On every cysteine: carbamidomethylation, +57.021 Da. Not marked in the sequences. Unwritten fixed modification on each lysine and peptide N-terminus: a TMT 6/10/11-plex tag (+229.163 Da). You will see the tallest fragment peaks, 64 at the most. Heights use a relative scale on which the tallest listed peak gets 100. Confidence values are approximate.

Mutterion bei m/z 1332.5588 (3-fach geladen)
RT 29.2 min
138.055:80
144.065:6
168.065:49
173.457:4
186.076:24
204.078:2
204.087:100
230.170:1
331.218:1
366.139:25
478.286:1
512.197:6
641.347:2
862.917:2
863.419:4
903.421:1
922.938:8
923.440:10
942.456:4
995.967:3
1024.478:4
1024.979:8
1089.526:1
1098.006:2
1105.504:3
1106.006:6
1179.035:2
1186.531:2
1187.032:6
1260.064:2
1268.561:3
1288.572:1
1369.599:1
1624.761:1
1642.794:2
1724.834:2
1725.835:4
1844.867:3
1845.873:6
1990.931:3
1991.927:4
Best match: TFYWDFYTNR plus an N-glycan near 2353 Da; its composition is open, taking the precursor as the M+1 isotope peak
Match probability: 90%
Neutral mass: 3994.655 Da
Fragment ions:
- 331.218: b1 +T
- 478.286: b2 +F
- 641.347: b3 +Y
- 942.456: b5 +WD
- 1089.526: b6 +F
- 138.055: HexNAc fragment oxonium
- 144.065: HexNAc fragment oxonium
- 168.065: HexNAc-2H2O oxonium
- 186.076: HexNAc-H2O oxonium
- 204.087: HexNAc oxonium
- 366.139: HexHexNAc oxonium
- 922.938: Y1 2+
- 1024.478: Y2 2+
- 1105.504: Y3 2+
- 1186.531: Y4 2+
- 1844.867: Y1
- 230.170: cleaved tag
- 923.440: Y1 2+ isotope
- 1024.979: Y2 2+ isotope
- 1106.006: Y3 2+ isotope
- 1187.032: Y4 2+ isotope
- 1845.873: Y1 isotope

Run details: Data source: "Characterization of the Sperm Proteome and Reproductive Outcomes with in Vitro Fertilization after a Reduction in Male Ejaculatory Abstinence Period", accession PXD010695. The sample analysed here came from Homo sapiens. Sperm proteins digested with trypsin; label-free LC-MS/MS proteomics and analysis of lysine modifications (trimethyl, butyryl, propionyl, malonyl). Sample conditions: material: sperm from semen; clinical group: normal. The protease here was trypsin. Instrument: Orbitrap Fusion (fragmentation by HCD).